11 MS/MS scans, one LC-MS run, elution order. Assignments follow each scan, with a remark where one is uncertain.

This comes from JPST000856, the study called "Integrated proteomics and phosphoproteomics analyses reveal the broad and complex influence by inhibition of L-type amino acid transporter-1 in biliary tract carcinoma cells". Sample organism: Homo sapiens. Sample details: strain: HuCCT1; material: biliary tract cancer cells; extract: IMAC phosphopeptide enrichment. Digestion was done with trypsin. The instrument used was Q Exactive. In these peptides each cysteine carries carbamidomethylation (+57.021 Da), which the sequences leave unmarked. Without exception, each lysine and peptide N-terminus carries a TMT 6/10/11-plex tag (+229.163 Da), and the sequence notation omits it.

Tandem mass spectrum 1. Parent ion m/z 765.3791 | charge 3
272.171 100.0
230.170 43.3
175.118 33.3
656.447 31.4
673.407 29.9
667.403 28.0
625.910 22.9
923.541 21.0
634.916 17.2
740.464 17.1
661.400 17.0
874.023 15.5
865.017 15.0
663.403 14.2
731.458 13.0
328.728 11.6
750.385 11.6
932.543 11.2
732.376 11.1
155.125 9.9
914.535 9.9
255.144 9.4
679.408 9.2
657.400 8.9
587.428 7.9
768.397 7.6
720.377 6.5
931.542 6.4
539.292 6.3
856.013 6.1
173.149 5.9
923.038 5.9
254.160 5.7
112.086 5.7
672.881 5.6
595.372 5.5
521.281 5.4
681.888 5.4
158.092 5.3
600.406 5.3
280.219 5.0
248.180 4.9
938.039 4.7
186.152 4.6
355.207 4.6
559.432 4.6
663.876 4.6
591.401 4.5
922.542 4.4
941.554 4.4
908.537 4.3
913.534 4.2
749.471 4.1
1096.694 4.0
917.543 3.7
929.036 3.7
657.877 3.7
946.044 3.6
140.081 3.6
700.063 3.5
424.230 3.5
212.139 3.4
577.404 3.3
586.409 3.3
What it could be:
- KS(ph)PAKS(ph)PNPST(ph)PR, 0.90
- KS(ph)PAKSPNPS(ph)T(ph)PR, 0.05
The fragments leave the site open.
Assigned peaks, assuming the first:
Imm-R-NH3	112.086
y1-NH3	158.092
y1	175.118
tag ion	230.170
y2-H2O	254.160
y2-NH3	255.144
y2	272.171
b2-H3PO4^2	328.728
y3-H3PO4	355.207
y5-H3PO4	539.292
a1	559.432
b1	587.428
b5-H3PO4^2	591.401
b2-H3PO4	656.447
y7-H3PO4	750.385

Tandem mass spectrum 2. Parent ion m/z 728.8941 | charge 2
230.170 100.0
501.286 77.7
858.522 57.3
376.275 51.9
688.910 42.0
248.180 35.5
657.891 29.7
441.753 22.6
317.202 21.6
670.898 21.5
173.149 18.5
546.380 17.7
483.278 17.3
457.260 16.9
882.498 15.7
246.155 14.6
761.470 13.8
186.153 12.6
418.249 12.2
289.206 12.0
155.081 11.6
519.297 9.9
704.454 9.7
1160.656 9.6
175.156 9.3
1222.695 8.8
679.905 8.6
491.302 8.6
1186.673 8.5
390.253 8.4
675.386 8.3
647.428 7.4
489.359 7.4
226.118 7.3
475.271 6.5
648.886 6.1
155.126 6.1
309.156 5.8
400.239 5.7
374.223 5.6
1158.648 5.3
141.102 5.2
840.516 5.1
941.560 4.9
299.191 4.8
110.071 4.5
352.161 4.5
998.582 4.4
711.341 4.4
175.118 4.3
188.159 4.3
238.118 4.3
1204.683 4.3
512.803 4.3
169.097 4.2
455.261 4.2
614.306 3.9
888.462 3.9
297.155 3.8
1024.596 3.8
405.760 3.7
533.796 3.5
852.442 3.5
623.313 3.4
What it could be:
- STT(ph)PGGTGIK, 0.99
Assigned peaks:
tag ion	230.170
a1	289.206
b1	317.202
y1	376.275
a2	390.253
b2-H2O	400.239
b2	418.249
y2	489.359
b3-H3PO4	501.286
y3	546.380
y4	647.428
parent-H3PO4^2	679.905
y5	704.454
y6	761.470
y7-H2O	840.516
y7	858.522
y8-H3PO4	941.560

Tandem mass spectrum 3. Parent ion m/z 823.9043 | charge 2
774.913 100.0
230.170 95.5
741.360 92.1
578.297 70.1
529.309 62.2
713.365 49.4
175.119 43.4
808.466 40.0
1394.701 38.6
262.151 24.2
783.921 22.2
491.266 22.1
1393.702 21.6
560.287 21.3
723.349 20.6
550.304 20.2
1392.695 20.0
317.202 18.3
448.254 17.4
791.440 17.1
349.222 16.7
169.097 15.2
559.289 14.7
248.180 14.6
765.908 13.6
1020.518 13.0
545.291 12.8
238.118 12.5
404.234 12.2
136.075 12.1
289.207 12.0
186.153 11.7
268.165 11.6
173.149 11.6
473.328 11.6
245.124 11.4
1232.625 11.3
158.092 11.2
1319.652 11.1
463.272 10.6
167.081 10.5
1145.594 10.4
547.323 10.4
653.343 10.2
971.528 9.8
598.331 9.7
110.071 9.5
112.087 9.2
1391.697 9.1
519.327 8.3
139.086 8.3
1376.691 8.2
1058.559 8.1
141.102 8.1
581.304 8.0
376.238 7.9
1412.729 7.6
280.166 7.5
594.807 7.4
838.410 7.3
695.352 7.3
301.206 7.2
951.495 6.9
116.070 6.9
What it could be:
- SSSSYPIS(ph)PAVSR, 0.99
Assigned peaks:
Imm-R-NH3	112.087
Imm-Y	136.075
internal PA-CO	141.102
y1-NH3	158.092
internal PA	169.097
y1	175.119
tag ion	230.170
y2-NH3	245.124
y2	262.151
internal PAV	268.165
a1	289.207
b1	317.202
a2	376.238
b2	404.234
a3	463.272
b3	491.266
y5	529.309
a4	550.304
b4-H2O	560.287
b4	578.297
y6-H3PO4	598.331
a5	713.365
b5-H2O	723.349
b5	741.360
parent-H3PO4^2	774.913
y8-H3PO4	808.466
b6	838.410
b7	951.495
y9-H3PO4	971.528
b8-H3PO4	1020.518
y10-H3PO4	1058.559
y11-H3PO4	1145.594
y12-H3PO4	1232.625

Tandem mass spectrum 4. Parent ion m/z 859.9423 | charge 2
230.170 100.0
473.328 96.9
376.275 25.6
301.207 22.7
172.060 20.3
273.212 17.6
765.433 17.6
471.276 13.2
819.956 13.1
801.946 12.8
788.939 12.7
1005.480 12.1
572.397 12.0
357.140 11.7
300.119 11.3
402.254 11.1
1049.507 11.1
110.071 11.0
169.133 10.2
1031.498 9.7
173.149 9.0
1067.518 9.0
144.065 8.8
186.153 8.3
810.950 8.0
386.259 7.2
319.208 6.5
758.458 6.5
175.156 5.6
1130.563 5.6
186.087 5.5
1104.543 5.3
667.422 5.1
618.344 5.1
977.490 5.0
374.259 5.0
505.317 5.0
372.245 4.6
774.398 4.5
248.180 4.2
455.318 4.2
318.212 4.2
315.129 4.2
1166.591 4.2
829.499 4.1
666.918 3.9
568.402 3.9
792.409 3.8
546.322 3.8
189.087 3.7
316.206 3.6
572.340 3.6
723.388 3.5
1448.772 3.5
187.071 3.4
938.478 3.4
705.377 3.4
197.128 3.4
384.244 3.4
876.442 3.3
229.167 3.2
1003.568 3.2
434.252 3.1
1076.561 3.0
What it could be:
- ATS(ph)FSSAGEVPK, 0.70
- ATSFSS(ph)AGEVPK, 0.25
The fragments leave the site open.
Assigned peaks, assuming the first:
tag ion	230.170
a1	273.212
b1	301.207
a2	374.259
y1	376.275
b2-H2O	384.244
b2	402.254
y2-H2O	455.318
b3-H3PO4	471.276
y2	473.328
y3	572.397
b4-H3PO4	618.344
b5-H3PO4	705.377
y5	758.458
b6-H3PO4	792.409
parent-H3PO4^2	810.950
y6	829.499
y8	1003.568
b9-H3PO4	1049.507

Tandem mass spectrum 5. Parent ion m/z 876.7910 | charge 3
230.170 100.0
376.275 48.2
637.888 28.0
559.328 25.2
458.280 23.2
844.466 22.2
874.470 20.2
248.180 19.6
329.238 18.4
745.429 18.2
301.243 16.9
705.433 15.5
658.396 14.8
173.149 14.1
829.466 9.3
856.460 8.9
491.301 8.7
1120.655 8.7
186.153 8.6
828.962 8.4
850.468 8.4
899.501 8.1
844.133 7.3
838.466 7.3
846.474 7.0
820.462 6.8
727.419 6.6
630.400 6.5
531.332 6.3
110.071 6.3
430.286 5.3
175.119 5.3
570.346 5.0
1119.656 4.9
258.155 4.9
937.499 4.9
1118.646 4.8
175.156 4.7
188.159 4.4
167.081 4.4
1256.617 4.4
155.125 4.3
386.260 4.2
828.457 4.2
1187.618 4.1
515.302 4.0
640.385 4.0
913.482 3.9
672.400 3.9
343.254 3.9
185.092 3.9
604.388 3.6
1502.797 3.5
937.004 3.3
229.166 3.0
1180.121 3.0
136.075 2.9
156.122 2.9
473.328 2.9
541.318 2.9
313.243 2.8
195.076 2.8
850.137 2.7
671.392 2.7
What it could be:
- VETVSQ(deam)PS(ph)ESPKDTIDK, 0.90
Assigned peaks:
internal SP-H2O	167.081
internal SP	185.092
tag ion	230.170
a1	301.243
b1	329.238
y1	376.275
a2	430.286
b2	458.280
y2	491.301
a3	531.332
b3-H2O	541.318
b3	559.328
internal PKD	570.346
y3	604.388
a4	630.400
y7^2	637.888
b4-H2O	640.385
b4	658.396
internal ESPK	671.392
y8-H2O^2	672.400
y4	705.433
b5-H2O	727.419
b5	745.429
y5	820.462
y11-H3PO4^2	828.962
y11-H3PO4^2 isotope	829.466
parent-H3PO4^3	844.133
a6	846.474
b6-H2O	856.460
b6	874.470
internal PKDTID	899.501
b13-H3PO4^2	913.482
y13-H3PO4^2	937.004
y13-H3PO4^2 isotope	937.499
b10-H3PO4	1256.617

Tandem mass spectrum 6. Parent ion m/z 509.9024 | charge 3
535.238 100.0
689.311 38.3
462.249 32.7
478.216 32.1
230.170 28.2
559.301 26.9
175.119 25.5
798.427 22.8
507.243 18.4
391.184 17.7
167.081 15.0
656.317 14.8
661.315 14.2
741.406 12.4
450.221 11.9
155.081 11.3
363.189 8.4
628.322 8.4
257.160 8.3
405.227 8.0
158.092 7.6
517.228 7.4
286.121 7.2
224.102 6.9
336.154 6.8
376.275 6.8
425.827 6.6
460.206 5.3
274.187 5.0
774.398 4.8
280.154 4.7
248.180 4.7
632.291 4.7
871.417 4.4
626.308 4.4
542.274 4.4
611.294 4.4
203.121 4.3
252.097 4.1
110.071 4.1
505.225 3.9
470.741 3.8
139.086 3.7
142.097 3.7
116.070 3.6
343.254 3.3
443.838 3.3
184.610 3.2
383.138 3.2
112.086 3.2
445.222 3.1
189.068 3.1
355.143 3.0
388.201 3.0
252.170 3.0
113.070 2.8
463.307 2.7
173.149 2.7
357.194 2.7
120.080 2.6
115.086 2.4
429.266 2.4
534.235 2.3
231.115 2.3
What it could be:
- CSGPGLS(ph)PGMVR as its M+1 isotope, 0.80
Assigned peaks:
Imm-R-NH3	112.086
y1-NH3	158.092
y1	175.119
tag ion	230.170
y2-NH3	257.160
y2	274.187
y5^2	280.154
internal PGM	286.121
y6-NH3^2	355.143
y3-NH3	388.201
y3	405.227
y4-NH3	445.222
y4	462.249
y10-NH3^2	517.228
y5-NH3	542.274
y5	559.301
y6-H3PO4	628.322
y7-H3PO4	741.406
y8-H3PO4	798.427

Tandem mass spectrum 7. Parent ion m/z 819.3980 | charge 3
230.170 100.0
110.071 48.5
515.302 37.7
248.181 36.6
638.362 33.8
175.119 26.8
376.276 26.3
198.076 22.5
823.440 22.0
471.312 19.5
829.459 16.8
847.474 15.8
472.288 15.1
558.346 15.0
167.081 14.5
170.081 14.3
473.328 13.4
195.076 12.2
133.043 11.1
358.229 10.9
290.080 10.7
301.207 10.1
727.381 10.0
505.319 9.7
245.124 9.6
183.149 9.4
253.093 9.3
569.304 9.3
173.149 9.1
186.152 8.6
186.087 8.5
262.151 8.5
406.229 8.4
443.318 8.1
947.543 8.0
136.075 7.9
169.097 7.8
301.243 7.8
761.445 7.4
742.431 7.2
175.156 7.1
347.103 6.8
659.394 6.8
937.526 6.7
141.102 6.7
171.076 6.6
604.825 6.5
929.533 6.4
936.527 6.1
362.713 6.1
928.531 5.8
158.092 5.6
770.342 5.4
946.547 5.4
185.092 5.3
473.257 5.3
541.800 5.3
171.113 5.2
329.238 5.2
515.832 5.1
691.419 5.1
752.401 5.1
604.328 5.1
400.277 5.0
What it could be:
- AGISTTSVCEGQIANPS(ph)PISR as its M+2 isotope, 0.95
- AGISTTSVCEGQ(deam)IANPS(ph)PISR as its M+1 isotope, 0.05
The extra dalton could be deamidation or an isotope peak.
Assigned peaks, assuming the first:
Imm-C(cam)	133.043
y1-NH3	158.092
y1	175.119
tag ion	230.170
y2-NH3	245.124
y2	262.151
b1	301.207
internal CEG	347.103
b2	358.229
a3	443.318
b3	471.312
y4	472.288
b4	558.346
y6-H3PO4	638.362
b5	659.394
b6-H2O	742.431
y7-H3PO4	752.401
y8-H3PO4	823.440
b7-H2O	829.459
b7	847.474
b8-H2O	928.531
b8-H2O isotope	929.533
y9-H3PO4	936.527
y9-H3PO4 isotope	937.526
b8	946.547
b8 isotope	947.543

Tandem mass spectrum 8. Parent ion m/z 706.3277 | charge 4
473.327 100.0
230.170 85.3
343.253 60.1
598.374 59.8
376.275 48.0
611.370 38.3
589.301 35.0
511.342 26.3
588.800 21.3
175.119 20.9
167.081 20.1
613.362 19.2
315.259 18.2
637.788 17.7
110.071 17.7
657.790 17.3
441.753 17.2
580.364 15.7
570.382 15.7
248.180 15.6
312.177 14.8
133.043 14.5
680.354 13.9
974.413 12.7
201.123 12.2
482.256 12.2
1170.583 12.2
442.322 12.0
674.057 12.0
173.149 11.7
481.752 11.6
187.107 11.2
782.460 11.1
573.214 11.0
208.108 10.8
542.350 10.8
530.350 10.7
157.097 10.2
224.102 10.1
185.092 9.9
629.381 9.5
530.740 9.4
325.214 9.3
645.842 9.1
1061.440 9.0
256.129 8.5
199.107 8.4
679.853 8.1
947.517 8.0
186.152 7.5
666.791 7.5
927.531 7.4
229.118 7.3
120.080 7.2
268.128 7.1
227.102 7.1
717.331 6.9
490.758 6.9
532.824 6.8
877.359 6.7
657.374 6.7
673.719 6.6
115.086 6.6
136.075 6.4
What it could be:
- RSAS(ph)PHDVDLCLVSPCEFEHR as its M+2 isotope, 0.80
- RS(ph)ASPHDVDLCLVSPCEFEHR as its M+2 isotope, 0.10
The fragments leave the site open.
Assigned peaks, assuming the first:
Imm-H	110.071
Imm-F	120.080
Imm-C(cam)	133.043
y1	175.119
tag ion	230.170
y2	312.177
b7-H3PO4^2	481.752
b7-H3PO4^2 isotope	482.256
b7^2	530.740
b9-H3PO4^2	588.800
b9-H3PO4^2 isotope	589.301
b4-H3PO4	613.362
b9^2	637.788
y5	717.331
y6	877.359
y7	974.413
y8	1061.440

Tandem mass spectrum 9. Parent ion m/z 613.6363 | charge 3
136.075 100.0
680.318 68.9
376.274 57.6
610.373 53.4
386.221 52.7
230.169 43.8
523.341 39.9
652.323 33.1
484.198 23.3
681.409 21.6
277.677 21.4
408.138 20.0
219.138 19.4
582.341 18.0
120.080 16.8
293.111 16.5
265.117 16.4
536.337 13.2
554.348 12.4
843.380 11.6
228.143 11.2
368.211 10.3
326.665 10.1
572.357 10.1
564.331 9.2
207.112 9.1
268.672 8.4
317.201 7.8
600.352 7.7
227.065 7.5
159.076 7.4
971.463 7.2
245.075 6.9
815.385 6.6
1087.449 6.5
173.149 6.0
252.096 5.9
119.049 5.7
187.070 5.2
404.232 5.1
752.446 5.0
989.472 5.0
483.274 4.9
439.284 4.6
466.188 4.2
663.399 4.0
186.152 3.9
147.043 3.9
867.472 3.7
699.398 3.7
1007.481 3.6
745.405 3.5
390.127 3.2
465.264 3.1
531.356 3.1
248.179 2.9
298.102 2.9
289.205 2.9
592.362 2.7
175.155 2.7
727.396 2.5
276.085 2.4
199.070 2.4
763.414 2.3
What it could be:
- SS(ph)PVYEDAASFK, 0.99
Assigned peaks:
Imm-F	120.080
Imm-Y	136.075
internal AS	159.076
internal DA	187.070
internal ED-H2O	227.065
tag ion	230.169
internal ED	245.075
internal YE-CO	265.117
a1	289.205
internal YE	293.111
b1	317.201
y5-NH3^2	368.211
y1	376.274
b2-H3PO4	386.221
internal YED-H2O	390.127
internal YED	408.138
b2-H2O	466.188
b3-H3PO4	483.274
b2	484.198
y2	523.341
b4-H3PO4	582.341
y3-H2O	592.362
y3	610.373
a4	652.323
y4-H2O	663.399
b4	680.318
y4	681.409
b5-H3PO4	745.405
y5	752.446
a5	815.385
b5	843.380
y6	867.472
b7-H3PO4	989.472
b7	1087.449

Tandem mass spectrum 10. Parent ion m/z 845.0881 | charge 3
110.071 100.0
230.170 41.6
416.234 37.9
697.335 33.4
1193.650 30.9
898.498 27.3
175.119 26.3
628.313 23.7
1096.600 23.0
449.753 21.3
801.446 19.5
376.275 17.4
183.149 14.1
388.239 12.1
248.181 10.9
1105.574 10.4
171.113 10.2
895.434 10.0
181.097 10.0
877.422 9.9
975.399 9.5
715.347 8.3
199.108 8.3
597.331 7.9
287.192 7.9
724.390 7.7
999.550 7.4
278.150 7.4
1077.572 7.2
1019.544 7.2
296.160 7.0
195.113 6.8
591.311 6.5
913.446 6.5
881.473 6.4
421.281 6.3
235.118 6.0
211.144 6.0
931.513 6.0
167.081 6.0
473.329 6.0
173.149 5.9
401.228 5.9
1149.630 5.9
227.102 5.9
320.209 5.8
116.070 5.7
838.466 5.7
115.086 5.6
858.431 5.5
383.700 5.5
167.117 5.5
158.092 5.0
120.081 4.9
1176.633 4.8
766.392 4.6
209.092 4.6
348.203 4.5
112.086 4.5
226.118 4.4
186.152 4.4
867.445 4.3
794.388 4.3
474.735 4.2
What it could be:
- GEPDS(ph)PTPLHPPTPPILSTDR, 0.55
- GEPDSPT(ph)PLHPPTPPILSTDR, 0.40
The fragments leave the site open.
Assigned peaks, assuming the first:
Imm-H	110.071
Imm-R-NH3	112.086
y1-NH3	158.092
internal PP-CO	167.117
internal PT-CO	171.113
y1	175.119
internal PT-H2O	181.097
internal PL-CO	183.149
internal PP	195.113
internal PT	199.108
internal EP-H2O	209.092
internal PL	211.144
internal EP	227.102
tag ion	230.170
internal HP	235.118
b1	287.192
y5^2	296.160
internal PLH	348.203
a2	388.239
y7^2	401.228
b2	416.234
internal PPIL	421.281
y8^2	449.753
y5	591.311
y11^2	597.331
b4	628.313
b5-H3PO4	697.335
b6-H3PO4	794.388
y7	801.446
y8-NH3	881.473
b7-H3PO4	895.434
y8	898.498
b7-H2O	975.399
y9	999.550
y10	1096.600
b9-H3PO4	1105.574
y11-NH3	1176.633
y11	1193.650

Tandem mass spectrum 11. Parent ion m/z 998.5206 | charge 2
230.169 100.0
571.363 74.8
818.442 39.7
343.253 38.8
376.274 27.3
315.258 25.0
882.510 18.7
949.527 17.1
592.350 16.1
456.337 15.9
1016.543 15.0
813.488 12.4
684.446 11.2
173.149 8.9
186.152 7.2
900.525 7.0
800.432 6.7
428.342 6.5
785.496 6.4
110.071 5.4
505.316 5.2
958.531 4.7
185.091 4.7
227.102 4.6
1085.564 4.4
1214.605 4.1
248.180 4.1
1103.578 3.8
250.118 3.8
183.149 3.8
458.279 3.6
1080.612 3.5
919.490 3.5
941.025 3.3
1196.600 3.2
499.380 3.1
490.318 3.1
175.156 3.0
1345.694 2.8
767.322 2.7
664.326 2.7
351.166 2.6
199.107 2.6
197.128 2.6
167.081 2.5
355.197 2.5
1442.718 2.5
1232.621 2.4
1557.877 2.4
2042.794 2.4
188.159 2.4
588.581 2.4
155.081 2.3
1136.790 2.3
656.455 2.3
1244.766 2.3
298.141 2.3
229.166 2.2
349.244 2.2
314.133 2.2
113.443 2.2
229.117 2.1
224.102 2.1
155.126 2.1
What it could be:
- LIDLESPT(ph)PESQ(deam)K, 0.90
Assigned peaks:
internal SP-H2O	167.081
internal SP	185.091
internal PE-CO	199.107
internal PE	227.102
internal ID	229.117
tag ion	230.169
internal ESP	314.133
a1	315.258
b1	343.253
y1	376.274
a2	428.342
b2	456.337
y2	505.316
b3	571.363
y3	592.350
a4	656.455
b4	684.446
a5	785.496
y5-H2O	800.432
b5	813.488
y5	818.442
b6-H2O	882.510
b6	900.525
parent-H3PO4^2	949.527
b8-H3PO4	1080.612
y8-H3PO4	1085.564
y9-H3PO4	1214.605
y11-H3PO4	1442.718